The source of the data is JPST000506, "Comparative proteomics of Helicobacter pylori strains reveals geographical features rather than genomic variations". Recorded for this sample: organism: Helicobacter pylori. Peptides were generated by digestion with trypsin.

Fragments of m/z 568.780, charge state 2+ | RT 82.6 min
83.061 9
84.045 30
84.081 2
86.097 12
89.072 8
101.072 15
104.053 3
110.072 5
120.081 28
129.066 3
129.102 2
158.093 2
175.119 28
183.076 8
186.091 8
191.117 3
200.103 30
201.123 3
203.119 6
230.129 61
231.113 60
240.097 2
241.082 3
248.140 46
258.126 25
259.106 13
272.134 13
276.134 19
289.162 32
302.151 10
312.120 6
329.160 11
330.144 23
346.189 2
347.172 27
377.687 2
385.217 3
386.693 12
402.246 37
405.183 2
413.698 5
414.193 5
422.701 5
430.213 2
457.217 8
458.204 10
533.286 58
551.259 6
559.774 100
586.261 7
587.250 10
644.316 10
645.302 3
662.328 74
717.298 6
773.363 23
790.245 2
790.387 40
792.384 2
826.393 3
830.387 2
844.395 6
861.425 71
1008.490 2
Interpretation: QFAQEMLNR (confident)
Modifications: none
Formula: C48H77N15O15S
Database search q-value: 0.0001
Residues the ladder does not order: none
Matched peaks: y1 at 175.119, y2 at 289.162, y3 at 402.246, y4 at 533.286, y5 at 662.328, y6 at 790.387, y7 at 861.425, y8 at 1008.490, b2 at 276.134, b3 at 347.172, y1-NH3 at 158.093, y2-NH3 at 272.134, y3-NH3 at 385.217, y5-H2O at 644.316, y5-NH3 at 645.302, y6-NH3 at 773.363, y6-H2O++ at 386.693, y7-NH3 at 844.395, y7-NH3++ at 422.701, b2-H2O at 258.126, b2-NH3 at 259.106, b3-H2O at 329.160, b3-NH3 at 330.144, b4-H2O at 457.217, b4-NH3 at 458.204, b5-H2O at 586.261, b5-NH3 at 587.250, b6-H2O at 717.298, b7-H2O at 830.387, a1 at 101.072, a2 at 248.140, parent-H2O++ at 559.774, internal AQ at 200.103, immonium E-H2O at 84.045, immonium L/I at 86.097, immonium M at 104.053, immonium F at 120.081